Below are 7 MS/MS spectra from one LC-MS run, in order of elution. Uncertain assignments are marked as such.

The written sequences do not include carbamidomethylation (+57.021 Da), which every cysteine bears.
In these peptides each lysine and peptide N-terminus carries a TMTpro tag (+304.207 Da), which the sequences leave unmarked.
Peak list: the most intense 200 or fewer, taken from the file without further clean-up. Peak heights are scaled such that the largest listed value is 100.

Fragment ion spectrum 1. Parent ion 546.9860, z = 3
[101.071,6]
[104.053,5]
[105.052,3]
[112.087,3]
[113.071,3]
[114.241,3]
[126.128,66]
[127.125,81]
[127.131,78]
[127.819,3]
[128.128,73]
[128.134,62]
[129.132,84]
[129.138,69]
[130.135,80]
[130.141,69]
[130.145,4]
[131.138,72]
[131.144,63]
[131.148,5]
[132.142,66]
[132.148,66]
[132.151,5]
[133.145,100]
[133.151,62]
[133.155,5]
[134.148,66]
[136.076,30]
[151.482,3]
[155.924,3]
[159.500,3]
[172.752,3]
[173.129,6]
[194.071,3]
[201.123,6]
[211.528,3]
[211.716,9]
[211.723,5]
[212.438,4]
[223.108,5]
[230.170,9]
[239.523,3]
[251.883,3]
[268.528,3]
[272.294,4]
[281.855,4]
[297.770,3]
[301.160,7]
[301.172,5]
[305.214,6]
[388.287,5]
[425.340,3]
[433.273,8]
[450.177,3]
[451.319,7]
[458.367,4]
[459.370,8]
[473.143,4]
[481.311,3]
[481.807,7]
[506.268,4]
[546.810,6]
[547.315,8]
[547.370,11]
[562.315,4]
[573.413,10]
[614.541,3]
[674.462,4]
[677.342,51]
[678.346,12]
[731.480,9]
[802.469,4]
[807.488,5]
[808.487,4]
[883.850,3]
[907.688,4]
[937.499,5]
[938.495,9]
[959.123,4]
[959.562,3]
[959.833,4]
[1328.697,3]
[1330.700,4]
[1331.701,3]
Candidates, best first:
1. QEDLRNQK	50%
2. none of these	50%
Fragment ions:
- reporter ion, 133.15
- reporter ion, 129.13
- reporter ion, 127.13
- reporter ion, 130.14
- reporter ion, 127.13
- reporter ion, 128.13
- reporter ion, 131.14
- reporter ion, 130.14
- reporter ion, 129.14
- reporter ion, 126.13
- reporter ion, 134.15
- reporter ion, 132.14
- reporter ion, 132.15
- reporter ion, 131.14
- reporter ion, 128.13
- reporter ion, 133.15
- b3, 677.34
- b3 M+1, 678.35
- b1, 433.27
- y5++, 481.81
- y1, 451.32
- cleaved tag, 305.21
- Q immonium, 101.07
- reporter ion, 131.15
- reporter ion, 133.16
- reporter ion, 132.15
- b2, 562.32
- reporter ion, 130.15
- R-NH3 immonium, 112.09

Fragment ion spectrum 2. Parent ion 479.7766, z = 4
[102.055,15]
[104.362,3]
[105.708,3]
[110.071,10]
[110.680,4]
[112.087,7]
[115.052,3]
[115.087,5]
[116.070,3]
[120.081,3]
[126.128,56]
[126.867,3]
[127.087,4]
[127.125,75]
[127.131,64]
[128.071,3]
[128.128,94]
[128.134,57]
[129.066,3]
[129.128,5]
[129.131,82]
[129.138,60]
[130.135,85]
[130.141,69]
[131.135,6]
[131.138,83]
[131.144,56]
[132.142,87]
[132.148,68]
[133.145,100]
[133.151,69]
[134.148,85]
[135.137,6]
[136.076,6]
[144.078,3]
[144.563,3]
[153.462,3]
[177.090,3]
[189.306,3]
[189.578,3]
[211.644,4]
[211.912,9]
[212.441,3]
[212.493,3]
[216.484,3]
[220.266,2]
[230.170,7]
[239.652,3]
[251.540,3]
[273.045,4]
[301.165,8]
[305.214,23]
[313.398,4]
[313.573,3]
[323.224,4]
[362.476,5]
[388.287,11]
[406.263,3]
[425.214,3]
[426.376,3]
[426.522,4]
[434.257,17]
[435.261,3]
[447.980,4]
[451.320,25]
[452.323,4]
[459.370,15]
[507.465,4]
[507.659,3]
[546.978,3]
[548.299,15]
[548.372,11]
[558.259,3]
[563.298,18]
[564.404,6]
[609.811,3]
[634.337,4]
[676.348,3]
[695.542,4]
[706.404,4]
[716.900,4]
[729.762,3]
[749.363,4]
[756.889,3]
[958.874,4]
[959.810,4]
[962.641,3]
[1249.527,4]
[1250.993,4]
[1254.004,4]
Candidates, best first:
1. EEADRYQRLK	85%
2. none of these	15%
Monoisotopic mass: 1915.0773 Da
Precursor mass error: +0.0 ppm
Bonds covered: 6 of 9
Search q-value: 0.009
Fragment ions:
- reporter ion, 133.15
- reporter ion, 128.13
- reporter ion, 132.14
- reporter ion, 130.14
- reporter ion, 134.15
- reporter ion, 131.14
- reporter ion, 129.13
- reporter ion, 127.13
- reporter ion, 133.15
- reporter ion, 130.14
- reporter ion, 132.15
- reporter ion, 127.13
- reporter ion, 129.14
- reporter ion, 128.13
- reporter ion, 126.13
- reporter ion, 131.14
- y1, 451.32
- cleaved tag, 305.21
- b2, 563.30
- b1, 434.26
- E immonium, 102.06
- R-NH3 immonium, 112.09
- reporter ion, 131.14
- y2, 564.40
- Y immonium, 136.08
- reporter ion, 129.13
- b4, 749.36
- b3, 634.34
- y1 M+1, 452.32
- a1, 406.26
- b1 M+1, 435.26

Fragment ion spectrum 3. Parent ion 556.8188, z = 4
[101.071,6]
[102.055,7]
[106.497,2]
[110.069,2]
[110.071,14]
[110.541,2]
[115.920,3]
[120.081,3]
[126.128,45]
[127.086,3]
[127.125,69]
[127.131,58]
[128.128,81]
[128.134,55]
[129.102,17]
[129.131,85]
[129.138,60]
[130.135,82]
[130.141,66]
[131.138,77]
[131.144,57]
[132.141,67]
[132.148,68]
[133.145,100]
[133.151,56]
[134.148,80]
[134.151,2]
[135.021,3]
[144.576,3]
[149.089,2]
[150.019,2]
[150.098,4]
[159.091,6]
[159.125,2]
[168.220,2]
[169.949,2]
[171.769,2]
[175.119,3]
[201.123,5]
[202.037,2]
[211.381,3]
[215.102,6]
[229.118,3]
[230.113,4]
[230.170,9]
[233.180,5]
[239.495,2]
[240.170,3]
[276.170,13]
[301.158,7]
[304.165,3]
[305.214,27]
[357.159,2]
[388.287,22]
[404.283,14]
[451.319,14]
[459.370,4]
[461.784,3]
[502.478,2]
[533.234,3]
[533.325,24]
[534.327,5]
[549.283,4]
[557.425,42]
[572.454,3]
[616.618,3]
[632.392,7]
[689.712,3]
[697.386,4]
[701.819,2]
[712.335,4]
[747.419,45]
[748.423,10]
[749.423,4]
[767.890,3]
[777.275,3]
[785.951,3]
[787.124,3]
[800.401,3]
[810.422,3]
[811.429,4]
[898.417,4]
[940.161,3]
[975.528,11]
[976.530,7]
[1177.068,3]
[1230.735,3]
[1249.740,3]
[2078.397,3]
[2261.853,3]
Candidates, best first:
1. VEVDLDQTQRERK	90%
Monoisotopic mass: 2223.2468 Da
Precursor mass error: -0.3 ppm
Bonds covered: 6 of 12
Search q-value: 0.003
Fragment ions:
- reporter ion, 133.15
- reporter ion, 129.13
- reporter ion, 130.14
- reporter ion, 128.13
- reporter ion, 134.15
- reporter ion, 131.14
- reporter ion, 127.13
- reporter ion, 132.15
- reporter ion, 132.14
- reporter ion, 130.14
- reporter ion, 129.14
- reporter ion, 127.13
- reporter ion, 131.14
- reporter ion, 133.15
- reporter ion, 128.13
- reporter ion, 126.13
- b4, 747.42
- cleaved tag, 305.21
- b2, 533.33
- b1, 404.28
- y1, 451.32
- b6, 975.53
- b4 M+1, 748.42
- b6 M+1, 976.53
- b3, 632.39
- E immonium, 102.06
- Q immonium, 101.07
- b2 M+1, 534.33
- b4 M+2, 749.42
- reporter ion, 134.15

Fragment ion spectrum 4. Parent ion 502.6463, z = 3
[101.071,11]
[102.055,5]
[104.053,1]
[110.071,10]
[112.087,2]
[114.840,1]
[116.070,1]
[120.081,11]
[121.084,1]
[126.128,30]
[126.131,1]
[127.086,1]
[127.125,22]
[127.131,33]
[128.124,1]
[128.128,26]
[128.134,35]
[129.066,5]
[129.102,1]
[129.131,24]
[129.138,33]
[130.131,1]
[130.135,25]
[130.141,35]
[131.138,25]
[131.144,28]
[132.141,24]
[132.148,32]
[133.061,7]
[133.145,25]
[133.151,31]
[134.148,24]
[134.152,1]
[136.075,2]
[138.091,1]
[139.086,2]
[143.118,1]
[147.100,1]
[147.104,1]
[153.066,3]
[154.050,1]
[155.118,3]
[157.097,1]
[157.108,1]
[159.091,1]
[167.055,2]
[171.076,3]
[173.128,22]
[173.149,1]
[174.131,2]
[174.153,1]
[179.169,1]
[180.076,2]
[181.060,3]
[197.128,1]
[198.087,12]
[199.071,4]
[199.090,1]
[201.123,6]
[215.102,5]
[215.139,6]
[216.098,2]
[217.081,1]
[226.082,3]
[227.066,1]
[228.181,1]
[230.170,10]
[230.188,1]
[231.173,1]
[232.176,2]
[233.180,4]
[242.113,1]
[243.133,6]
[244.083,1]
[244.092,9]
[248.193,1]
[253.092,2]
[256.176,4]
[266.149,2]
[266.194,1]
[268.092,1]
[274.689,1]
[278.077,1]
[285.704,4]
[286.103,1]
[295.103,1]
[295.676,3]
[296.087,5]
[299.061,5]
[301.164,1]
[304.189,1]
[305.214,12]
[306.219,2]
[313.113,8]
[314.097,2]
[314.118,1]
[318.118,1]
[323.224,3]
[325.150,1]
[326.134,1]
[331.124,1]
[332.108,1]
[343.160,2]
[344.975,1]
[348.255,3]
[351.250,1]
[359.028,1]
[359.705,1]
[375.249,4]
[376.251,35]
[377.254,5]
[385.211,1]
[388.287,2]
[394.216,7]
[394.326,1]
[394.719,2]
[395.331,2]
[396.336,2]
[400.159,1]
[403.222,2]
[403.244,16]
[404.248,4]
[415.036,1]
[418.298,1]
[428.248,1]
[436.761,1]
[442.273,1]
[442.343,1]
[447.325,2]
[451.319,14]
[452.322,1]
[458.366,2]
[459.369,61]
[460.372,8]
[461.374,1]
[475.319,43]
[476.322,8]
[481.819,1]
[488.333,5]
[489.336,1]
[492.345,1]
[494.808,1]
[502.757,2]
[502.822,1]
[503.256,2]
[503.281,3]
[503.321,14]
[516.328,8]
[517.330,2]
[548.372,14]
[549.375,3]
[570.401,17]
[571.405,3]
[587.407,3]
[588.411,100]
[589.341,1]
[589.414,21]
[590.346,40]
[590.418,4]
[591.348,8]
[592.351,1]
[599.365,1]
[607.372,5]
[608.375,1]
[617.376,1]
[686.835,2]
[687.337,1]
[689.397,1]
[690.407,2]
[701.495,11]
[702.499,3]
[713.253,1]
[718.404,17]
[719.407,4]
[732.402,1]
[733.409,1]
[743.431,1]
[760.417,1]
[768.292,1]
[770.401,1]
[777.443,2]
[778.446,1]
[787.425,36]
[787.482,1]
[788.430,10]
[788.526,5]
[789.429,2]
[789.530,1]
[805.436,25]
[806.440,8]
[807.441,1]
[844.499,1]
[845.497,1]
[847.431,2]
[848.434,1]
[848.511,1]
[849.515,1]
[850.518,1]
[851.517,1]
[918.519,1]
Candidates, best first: unassigned

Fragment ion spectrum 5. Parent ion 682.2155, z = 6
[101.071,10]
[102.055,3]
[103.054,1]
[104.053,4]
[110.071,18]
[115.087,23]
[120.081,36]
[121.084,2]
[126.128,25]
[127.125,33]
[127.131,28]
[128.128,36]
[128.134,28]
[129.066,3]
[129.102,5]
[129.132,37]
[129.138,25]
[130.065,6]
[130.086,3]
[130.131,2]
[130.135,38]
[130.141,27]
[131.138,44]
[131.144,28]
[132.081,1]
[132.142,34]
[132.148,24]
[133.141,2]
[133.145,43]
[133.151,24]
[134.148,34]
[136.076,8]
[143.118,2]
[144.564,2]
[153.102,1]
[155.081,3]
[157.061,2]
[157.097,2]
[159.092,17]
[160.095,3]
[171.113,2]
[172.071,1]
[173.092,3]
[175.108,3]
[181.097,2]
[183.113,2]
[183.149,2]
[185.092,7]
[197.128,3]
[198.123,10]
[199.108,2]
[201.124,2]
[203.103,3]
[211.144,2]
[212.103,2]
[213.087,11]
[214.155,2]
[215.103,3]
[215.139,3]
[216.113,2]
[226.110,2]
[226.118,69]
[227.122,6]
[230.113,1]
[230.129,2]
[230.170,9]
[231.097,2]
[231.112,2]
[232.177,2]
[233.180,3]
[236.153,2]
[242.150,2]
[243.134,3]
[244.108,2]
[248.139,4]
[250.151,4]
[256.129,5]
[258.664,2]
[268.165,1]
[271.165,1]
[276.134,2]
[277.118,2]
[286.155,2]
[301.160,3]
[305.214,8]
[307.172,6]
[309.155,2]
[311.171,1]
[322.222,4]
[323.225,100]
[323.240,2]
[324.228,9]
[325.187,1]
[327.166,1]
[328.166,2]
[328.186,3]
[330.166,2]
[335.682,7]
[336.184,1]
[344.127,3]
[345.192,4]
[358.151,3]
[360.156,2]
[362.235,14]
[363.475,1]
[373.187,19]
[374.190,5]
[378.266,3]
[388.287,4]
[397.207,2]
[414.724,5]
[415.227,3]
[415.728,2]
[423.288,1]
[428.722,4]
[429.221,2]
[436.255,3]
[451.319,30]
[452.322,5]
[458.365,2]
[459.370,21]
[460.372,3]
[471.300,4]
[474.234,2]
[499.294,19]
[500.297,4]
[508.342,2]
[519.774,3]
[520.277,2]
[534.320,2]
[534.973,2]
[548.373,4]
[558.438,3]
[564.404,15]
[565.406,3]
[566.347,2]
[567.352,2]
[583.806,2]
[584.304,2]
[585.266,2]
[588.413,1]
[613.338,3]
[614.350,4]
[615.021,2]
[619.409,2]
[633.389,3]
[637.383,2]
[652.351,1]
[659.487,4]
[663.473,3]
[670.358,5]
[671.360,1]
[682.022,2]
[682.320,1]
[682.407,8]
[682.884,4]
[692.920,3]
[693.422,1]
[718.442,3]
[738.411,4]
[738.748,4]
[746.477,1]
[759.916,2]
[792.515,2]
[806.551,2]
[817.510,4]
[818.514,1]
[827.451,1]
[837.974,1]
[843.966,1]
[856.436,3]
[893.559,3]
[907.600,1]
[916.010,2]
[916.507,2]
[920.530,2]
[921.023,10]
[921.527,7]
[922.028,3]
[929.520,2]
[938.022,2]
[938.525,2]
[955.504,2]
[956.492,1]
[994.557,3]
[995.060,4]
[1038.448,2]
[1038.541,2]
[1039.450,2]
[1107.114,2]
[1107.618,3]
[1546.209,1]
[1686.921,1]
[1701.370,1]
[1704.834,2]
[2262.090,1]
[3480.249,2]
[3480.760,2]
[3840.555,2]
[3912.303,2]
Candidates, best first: none found

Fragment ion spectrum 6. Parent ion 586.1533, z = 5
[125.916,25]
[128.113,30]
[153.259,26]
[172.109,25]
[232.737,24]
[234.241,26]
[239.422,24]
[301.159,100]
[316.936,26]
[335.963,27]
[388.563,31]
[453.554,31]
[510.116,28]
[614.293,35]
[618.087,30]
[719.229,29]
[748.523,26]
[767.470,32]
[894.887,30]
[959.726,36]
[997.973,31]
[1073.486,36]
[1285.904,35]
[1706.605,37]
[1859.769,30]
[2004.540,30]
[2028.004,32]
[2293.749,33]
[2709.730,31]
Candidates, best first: unknown

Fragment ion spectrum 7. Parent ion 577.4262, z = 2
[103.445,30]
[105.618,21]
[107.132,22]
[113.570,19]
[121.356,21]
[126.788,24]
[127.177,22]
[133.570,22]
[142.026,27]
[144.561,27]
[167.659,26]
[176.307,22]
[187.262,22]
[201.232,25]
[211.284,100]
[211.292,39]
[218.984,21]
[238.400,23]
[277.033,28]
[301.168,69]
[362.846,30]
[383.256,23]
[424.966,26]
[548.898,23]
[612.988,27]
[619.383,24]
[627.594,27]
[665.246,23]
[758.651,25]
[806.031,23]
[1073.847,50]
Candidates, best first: unknown

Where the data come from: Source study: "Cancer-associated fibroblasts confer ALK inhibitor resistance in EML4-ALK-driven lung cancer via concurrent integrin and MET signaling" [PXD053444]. Organism of origin: Homo sapiens. Urea lysis, reduction/alkylation, Lys-C digestion, TMTpro 16-plex labelling, pooling, high-pH reversed-phase fractionation into 24 concatenated fractions; nanoLC C18 120-min gradient, Q Exactive HF-X, top-20 DDA. Which fragmentation method? HCD.